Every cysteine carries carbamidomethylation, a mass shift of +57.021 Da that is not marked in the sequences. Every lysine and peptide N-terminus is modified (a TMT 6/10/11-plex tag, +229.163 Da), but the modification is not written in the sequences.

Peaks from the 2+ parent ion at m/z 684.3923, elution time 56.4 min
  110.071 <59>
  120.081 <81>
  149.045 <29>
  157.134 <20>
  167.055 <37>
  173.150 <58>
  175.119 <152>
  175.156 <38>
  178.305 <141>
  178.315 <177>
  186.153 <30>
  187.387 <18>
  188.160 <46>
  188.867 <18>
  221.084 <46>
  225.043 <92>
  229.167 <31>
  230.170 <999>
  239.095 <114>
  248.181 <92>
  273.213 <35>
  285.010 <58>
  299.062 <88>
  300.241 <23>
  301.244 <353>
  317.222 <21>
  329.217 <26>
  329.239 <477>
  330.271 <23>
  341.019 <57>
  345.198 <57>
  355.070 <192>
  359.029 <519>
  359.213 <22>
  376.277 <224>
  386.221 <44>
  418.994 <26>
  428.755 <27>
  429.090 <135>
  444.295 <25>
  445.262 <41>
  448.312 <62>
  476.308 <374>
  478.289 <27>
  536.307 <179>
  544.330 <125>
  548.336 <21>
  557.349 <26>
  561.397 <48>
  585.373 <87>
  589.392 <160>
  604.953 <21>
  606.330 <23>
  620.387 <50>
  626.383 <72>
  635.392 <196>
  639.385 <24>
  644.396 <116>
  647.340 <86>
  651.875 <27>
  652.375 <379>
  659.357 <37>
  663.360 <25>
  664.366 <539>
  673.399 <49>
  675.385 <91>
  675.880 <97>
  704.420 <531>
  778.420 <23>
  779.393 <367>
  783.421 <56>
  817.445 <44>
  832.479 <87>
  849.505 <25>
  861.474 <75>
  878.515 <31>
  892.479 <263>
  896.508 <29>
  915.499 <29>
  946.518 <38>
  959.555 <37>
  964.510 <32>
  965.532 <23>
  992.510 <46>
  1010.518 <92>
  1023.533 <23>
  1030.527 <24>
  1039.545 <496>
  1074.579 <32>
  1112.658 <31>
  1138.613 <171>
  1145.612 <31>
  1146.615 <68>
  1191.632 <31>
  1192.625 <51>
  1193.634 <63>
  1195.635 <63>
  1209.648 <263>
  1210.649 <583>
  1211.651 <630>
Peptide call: VFIDQCK - almost certain, 99%
Mods: only the fixed ones
Formula: C56[13C]8H104N12[15N]2O16S
Calculated monoisotopic mass: 1366.7685 Da
Error: +1.2 ppm
Matched intensity: 46%
Source protein: FAM10 family protein At4g22670 (At4g22670, Q93YR3)
Location: 11-17
Taxon: Arabidopsis thaliana
Precursor neutral mass: 1366.770 Da
Order not shown by the fragments: none
Marked peaks:
y1: 376.277
y2: 536.307
y3: 664.366
y4: 779.393
y5: 892.479
y6: 1039.545
b1: 329.239
b2: 476.308
b3: 589.392
b4: 704.420
b5: 832.479
b6: 992.510
y3-NH3: 647.340
a1: 301.244
a2: 448.312
a3: 561.397
a6: 964.510
precursor-H2O^2: 675.385
precursor-NH3^2: 675.880
imm. F: 120.081
whole tag: 230.170

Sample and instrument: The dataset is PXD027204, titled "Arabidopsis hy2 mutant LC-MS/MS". The sample material stems from Arabidopsis thaliana. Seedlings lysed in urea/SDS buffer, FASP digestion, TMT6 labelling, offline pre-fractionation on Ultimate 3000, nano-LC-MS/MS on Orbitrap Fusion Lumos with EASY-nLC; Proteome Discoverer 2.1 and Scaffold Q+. The sample: strain: Col-4; material: seedlings; genotype: wild type; medium: half-strength Murashige and Skoog, 1% sucrose, agar; fraction: 5. Digested with trypsin. Fragmentation by HCD; spectra measured on Orbitrap Fusion Lumos.